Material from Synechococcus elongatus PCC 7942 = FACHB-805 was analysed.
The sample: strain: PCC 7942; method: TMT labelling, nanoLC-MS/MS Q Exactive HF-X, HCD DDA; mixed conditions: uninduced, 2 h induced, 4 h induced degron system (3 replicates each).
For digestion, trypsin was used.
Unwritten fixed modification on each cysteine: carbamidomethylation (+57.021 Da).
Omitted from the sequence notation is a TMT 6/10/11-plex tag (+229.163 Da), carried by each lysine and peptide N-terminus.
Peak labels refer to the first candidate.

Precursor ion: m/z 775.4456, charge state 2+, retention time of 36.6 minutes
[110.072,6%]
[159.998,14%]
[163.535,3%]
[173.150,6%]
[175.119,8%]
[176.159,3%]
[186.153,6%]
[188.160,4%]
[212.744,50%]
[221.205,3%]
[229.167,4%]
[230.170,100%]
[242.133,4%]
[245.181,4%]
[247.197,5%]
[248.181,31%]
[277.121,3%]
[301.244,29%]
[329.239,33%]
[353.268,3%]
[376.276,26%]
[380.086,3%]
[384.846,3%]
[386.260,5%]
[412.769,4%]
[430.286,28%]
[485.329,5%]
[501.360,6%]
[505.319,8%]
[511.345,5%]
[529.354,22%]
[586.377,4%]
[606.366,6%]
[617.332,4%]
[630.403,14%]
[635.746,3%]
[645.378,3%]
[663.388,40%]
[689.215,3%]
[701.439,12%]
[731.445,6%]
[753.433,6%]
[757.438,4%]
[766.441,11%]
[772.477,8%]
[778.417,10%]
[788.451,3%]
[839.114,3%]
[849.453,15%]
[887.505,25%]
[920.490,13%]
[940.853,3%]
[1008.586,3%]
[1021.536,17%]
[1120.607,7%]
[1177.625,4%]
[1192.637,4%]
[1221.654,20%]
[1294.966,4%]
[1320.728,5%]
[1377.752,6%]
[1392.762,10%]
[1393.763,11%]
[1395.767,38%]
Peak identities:
230.170	intact tag
663.388	y4
329.239	b1
301.244	a1
430.286	b2
376.276	y1
887.505	b7
529.354	b3
1221.654	y10
1021.536	y8
849.453	y6
630.403	b4
920.490	y7
701.439	b5
766.441	p-H2O 2+
778.417	y5
772.477	b6
505.319	y2
1120.607	y9
606.366	y3
501.360	a3
511.345	b3-H2O
645.378	y4-H2O
Best candidate: VTVTAADGTEK 99%
PTMs: only the fixed ones; Mass error: +0.1 ppm; Cleavages seen: 10 of 10; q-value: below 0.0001; Order taken from the database: none